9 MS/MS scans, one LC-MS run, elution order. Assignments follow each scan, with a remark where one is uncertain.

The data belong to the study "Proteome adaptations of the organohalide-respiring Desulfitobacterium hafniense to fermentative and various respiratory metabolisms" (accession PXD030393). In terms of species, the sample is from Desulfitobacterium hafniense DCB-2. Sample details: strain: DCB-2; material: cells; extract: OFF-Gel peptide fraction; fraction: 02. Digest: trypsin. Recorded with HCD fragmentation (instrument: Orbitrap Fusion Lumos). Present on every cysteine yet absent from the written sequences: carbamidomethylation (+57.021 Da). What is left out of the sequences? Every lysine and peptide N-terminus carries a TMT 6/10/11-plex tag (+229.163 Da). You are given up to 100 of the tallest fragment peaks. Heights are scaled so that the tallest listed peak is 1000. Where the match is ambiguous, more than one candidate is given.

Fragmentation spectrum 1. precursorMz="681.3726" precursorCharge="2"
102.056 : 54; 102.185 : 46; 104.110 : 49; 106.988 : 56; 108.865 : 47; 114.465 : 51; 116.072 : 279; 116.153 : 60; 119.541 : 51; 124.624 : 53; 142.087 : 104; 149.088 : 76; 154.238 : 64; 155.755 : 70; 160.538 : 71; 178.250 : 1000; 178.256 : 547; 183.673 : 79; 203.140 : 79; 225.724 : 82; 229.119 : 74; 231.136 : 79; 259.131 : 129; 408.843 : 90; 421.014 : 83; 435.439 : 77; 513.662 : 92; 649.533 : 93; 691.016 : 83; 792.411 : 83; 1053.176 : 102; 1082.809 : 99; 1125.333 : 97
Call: not identified

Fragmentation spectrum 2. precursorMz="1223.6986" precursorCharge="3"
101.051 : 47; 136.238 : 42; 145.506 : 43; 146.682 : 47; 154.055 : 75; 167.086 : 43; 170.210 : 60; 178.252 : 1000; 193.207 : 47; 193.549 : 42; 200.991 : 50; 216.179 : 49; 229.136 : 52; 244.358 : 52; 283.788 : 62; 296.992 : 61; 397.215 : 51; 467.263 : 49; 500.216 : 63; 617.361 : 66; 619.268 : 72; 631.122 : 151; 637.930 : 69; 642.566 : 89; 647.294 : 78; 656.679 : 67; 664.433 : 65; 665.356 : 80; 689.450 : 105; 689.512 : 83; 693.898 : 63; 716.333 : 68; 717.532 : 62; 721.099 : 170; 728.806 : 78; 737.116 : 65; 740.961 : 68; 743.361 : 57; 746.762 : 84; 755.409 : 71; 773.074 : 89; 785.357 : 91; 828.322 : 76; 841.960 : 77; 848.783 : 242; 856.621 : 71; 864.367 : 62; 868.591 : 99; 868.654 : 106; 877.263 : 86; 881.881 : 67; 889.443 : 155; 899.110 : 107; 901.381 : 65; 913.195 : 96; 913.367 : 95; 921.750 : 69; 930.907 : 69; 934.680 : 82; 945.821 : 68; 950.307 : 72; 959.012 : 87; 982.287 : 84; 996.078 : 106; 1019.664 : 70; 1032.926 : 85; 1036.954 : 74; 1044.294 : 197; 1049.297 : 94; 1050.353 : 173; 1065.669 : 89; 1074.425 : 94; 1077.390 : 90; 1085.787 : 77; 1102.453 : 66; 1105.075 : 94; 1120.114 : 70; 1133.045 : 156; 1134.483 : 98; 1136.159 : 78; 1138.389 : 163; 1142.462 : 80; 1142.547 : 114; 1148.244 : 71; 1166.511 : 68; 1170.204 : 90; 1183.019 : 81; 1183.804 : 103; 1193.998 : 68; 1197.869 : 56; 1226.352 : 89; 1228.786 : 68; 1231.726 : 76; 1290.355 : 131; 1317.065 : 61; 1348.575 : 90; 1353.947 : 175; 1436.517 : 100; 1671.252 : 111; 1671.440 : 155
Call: no reliable match

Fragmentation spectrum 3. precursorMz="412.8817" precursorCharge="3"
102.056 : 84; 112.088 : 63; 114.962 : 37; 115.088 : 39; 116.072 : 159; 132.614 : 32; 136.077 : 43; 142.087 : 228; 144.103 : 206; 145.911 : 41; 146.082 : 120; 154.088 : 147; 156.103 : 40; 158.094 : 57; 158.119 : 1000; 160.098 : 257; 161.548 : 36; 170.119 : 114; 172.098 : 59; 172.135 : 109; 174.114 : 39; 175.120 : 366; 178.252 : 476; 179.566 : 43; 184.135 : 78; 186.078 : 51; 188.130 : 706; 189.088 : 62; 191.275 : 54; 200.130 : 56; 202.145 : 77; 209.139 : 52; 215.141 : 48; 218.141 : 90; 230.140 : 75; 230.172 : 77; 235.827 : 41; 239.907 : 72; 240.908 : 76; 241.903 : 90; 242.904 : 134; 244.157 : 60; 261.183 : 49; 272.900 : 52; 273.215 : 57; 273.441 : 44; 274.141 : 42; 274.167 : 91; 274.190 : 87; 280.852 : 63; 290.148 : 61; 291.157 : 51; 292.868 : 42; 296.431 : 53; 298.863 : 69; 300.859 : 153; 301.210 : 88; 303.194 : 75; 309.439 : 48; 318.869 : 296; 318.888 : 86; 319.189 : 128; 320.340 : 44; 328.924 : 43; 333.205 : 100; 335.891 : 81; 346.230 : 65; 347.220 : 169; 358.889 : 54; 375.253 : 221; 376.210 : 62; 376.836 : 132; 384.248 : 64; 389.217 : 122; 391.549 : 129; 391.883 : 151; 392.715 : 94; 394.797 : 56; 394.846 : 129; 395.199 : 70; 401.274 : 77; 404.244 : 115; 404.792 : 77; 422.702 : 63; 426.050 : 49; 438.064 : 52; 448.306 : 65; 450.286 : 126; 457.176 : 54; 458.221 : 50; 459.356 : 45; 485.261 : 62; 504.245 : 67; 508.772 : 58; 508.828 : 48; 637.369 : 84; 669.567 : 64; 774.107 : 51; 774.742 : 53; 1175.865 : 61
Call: AM(+15.99)REDVDR (prob. 85%)
Fragment assignments:
102.06 → imm(E)
112.09 → imm(R-NH3)
158.09 → y_1-NH3
175.12 → y_1
230.17 → tag ion
273.22 → a_1
290.15 → y_2
301.21 → b_1
384.25 → b_2-CH4SO
389.22 → y_3
391.55 → precursor-CH4SO³⁺
391.88 → precursor-CH4SO³⁺ isotope
395.20 → y_6²⁺
504.25 → y_4

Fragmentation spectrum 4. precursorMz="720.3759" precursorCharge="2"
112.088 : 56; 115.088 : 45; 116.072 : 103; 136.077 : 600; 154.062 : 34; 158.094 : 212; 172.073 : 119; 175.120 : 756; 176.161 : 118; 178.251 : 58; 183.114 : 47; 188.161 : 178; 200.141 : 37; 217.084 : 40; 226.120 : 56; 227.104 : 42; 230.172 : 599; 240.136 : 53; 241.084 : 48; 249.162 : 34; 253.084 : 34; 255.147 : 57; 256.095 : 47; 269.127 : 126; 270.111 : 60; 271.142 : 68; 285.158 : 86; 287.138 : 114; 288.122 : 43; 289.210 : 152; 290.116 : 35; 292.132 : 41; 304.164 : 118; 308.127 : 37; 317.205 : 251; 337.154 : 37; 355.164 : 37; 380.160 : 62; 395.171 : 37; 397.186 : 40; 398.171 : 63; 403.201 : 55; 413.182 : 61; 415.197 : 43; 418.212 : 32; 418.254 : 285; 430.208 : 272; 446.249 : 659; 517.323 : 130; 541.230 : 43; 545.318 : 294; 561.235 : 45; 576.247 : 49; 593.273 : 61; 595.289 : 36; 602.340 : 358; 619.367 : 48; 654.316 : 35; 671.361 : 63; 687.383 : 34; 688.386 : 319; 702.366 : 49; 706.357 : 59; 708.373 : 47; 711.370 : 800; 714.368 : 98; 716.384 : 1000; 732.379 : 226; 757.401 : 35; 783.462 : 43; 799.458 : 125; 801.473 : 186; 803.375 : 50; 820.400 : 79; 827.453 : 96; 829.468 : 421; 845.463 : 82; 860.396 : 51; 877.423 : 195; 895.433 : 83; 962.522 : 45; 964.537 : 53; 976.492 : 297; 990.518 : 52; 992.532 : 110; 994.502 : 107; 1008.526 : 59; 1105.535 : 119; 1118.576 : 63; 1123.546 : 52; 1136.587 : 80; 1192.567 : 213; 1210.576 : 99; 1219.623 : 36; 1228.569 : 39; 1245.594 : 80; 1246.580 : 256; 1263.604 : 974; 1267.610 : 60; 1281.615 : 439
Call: QTADSYLQER (prob. 75%)
Fragment assignments:
112.09 → imm(R-NH3)
136.08 → imm(Y)
158.09 → y_1-NH3
175.12 → y_1
230.17 → tag ion
270.11 → int TAD-H2O
287.14 → y_2-NH3
288.12 → int TAD
304.16 → y_2
415.20 → y_3-NH3
708.37 → y_5
711.37 → precursor-H2O²⁺
714.37 → b_5-H2O
732.38 → b_5
990.52 → b_7-H2O
1008.53 → b_7
1118.58 → b_8-H2O
1136.59 → b_8

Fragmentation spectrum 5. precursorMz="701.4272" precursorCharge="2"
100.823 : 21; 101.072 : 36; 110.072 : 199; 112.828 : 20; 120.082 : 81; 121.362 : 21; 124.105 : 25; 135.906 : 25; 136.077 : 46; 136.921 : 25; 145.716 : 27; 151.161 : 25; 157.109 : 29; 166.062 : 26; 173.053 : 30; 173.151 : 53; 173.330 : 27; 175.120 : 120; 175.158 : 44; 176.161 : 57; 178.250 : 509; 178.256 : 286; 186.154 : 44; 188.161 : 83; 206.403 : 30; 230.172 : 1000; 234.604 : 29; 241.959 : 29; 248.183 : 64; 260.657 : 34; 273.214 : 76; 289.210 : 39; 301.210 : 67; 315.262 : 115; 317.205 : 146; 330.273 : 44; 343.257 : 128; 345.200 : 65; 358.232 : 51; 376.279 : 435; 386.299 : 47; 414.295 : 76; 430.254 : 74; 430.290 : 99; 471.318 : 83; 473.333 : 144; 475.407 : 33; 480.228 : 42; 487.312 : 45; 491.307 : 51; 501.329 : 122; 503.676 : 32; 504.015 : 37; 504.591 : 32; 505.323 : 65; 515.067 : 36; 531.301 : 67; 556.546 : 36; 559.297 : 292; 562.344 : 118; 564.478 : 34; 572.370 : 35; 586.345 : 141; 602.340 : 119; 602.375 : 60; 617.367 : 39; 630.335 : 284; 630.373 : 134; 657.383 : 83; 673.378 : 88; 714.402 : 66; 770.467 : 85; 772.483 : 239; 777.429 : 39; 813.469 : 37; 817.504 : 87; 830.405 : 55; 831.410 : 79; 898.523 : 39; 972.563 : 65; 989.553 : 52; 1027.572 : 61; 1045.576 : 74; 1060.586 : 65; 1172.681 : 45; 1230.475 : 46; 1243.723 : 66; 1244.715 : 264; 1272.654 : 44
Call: SLAEPIGEK (prob. 90%)
Fragment assignments:
230.17 → tag ion
289.21 → a_1
317.21 → b_1
376.28 → y_1
430.29 → b_2
473.33 → a_3
487.31 → y_2-H2O
501.33 → b_3
505.32 → y_2
562.34 → y_3
602.38 → a_4
630.37 → b_4
772.48 → y_5
972.56 → y_7

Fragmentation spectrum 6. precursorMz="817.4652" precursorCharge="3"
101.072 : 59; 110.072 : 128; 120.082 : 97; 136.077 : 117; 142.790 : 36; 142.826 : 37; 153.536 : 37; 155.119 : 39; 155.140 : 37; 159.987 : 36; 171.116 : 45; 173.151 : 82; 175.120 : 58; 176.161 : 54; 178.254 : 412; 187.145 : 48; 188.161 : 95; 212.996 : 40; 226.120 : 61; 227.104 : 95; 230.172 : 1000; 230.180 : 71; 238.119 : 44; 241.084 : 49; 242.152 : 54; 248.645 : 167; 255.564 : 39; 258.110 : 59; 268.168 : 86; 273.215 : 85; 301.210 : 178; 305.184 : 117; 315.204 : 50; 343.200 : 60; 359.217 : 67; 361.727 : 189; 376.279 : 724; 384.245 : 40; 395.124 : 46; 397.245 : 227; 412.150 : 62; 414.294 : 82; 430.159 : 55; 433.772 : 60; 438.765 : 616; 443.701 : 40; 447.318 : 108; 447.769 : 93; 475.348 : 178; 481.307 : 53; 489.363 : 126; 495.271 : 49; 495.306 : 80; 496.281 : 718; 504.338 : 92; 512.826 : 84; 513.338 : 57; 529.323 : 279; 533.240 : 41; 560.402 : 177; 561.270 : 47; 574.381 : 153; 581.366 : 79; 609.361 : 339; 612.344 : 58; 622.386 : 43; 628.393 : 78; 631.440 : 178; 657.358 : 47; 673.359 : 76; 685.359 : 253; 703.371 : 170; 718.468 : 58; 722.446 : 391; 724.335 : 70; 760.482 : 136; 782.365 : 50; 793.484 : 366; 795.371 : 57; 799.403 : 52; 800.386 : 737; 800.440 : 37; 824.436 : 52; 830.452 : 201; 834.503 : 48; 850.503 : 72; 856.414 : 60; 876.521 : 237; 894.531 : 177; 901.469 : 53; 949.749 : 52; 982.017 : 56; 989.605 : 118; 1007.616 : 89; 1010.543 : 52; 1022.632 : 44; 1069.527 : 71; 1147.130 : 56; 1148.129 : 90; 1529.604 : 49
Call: no confident match

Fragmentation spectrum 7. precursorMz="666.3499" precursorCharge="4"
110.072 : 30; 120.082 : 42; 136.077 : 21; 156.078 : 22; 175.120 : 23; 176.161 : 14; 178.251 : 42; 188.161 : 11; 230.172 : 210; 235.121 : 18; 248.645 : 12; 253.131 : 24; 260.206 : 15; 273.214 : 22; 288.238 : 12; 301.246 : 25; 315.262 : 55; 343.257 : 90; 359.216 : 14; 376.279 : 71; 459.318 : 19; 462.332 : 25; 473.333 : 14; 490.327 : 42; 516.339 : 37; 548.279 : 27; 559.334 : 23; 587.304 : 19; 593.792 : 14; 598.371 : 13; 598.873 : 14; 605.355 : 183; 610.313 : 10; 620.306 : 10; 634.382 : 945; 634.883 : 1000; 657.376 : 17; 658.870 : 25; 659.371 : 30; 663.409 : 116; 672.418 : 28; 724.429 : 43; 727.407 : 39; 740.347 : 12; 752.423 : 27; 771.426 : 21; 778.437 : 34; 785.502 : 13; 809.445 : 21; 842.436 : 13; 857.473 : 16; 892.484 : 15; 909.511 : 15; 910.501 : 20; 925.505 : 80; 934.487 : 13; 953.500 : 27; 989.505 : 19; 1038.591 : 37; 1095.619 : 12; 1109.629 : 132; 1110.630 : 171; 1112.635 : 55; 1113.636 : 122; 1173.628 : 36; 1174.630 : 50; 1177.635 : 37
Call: none found

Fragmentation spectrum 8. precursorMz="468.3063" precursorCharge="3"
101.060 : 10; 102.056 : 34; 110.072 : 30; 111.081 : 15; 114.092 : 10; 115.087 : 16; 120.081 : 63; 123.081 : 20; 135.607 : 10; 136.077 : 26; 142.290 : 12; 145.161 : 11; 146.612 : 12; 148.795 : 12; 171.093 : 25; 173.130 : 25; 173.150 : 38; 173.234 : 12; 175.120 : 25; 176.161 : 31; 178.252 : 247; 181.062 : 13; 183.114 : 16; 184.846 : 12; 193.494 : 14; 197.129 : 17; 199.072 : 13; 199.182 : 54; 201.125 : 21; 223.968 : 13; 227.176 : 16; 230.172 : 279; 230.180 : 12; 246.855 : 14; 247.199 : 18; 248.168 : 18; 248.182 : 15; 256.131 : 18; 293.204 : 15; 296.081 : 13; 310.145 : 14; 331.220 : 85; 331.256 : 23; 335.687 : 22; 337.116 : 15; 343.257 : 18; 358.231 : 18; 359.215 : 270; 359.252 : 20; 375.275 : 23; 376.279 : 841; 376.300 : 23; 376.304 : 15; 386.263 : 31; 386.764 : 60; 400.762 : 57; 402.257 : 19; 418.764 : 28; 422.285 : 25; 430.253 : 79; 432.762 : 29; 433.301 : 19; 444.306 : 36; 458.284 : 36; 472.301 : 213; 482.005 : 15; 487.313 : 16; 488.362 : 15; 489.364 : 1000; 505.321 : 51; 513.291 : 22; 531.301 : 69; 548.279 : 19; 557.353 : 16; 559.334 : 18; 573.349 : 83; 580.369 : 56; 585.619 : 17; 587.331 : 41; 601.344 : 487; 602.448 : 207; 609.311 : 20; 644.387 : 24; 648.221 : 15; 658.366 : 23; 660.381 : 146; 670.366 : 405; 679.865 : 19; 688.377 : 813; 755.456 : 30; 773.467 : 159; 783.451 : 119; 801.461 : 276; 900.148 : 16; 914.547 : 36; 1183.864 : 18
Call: ELESLILK (prob. 95%)
Fragment assignments:
102.06 → imm(E)
173.13 → int SL-CO
183.11 → int SL-H2O
199.18 → int LI-CO
201.13 → int SL
227.18 → int LI
230.17 → tag ion
331.22 → a_1
359.22 → b_1
359.25 → y_1-NH3
376.28 → y_1
444.31 → a_2
472.30 → b_2
489.36 → y_2
573.35 → a_3
601.34 → b_3
602.45 → y_3
660.38 → a_4
670.37 → b_4-H2O
688.38 → b_4
773.47 → a_5
783.45 → b_5-H2O
801.46 → b_5
914.55 → b_6

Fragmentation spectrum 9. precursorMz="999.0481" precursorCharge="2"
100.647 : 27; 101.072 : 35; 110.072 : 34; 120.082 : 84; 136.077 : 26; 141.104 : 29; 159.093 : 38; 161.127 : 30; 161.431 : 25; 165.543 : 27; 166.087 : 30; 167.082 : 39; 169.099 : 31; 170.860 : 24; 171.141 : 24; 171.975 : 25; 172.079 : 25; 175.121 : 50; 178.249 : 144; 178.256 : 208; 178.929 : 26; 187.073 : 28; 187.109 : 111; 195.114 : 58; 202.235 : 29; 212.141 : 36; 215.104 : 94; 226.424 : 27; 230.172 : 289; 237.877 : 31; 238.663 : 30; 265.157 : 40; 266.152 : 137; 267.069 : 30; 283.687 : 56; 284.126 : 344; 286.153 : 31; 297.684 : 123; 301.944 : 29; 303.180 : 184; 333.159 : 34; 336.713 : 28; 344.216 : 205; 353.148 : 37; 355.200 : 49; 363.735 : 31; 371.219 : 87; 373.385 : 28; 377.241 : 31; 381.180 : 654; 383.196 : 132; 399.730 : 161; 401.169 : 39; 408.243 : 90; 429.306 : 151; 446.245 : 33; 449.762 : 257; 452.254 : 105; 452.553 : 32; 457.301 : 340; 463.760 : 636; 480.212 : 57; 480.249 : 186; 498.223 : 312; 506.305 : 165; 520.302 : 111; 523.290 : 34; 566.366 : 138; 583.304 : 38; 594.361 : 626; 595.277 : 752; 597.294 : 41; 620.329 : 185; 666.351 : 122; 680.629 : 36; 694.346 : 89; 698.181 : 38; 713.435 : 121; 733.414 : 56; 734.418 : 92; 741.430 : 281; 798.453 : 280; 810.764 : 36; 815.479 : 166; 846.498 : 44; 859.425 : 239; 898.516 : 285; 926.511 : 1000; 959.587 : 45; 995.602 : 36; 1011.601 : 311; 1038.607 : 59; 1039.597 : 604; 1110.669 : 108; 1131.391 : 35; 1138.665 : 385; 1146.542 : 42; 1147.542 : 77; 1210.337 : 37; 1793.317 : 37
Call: none found